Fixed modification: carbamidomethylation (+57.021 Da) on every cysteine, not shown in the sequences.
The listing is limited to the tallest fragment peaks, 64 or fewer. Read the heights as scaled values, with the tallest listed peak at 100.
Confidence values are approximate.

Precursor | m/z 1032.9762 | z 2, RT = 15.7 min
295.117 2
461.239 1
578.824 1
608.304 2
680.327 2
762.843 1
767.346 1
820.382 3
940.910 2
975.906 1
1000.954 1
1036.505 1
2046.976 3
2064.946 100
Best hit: AIWGNHSSTQYPDFTNAR
Match confidence: uncertain, 60%
Measured neutral mass: 2063.938 Da
What each peak is: {"461.239": "y4", "608.304": "y5", "820.382": "y7", "940.910": "y16++", "2064.946": "parent"}

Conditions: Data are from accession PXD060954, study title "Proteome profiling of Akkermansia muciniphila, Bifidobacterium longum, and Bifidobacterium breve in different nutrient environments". Sample source (organism): Akkermansia muciniphila ATCC BAA-835. Cleavage enzyme: trypsin. For these measurements the instrument was timsTOF Pro.